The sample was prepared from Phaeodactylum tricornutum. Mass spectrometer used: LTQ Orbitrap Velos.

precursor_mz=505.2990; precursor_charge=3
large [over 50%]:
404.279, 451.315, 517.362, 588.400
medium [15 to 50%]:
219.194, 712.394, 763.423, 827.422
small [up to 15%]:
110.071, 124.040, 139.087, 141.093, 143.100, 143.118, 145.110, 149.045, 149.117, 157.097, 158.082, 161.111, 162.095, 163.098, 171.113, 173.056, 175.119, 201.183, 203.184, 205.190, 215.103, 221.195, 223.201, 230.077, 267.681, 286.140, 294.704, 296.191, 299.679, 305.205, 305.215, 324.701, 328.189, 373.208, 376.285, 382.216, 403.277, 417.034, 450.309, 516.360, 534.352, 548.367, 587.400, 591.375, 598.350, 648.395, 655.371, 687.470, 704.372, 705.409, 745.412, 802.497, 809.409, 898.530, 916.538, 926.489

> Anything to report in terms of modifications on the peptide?
Yes. Modification list: an iTRAQ 8-plex tag on the N-terminus, oxidation on M8 and an iTRAQ 8-plex tag on K9.

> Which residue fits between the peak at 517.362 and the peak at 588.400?
They sit 71.038 apart, and that matches alanine (A) (residue mass 71.037).

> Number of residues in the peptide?
9 amino acid residues.

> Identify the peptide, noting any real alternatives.
(+304.21)-VIAVDGGM(+15.99)K(+304.21) (firm, 99%)

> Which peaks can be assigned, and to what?
internal AV-CO	143.118
internal AV	171.113
internal DG	173.056
internal VD	215.103
internal DGG	230.077
y2-CH4SO++	267.681
internal AVD	286.140
y3-CH4SO++	296.191
y2++	299.679
tag ion	305.215
y3++	328.189
a1	376.285
b1	404.279
y1	451.315
b2	517.362
y2-CH4SO	534.352
b3	588.400
y3-CH4SO	591.375
y2	598.350
y4-CH4SO	648.395
y3	655.371
b4	687.470
y4	712.394
y5-CH4SO	763.423
b5	802.497
y5-H2O	809.409
y5	827.422
b7-H2O	898.530
b7	916.538
y6	926.489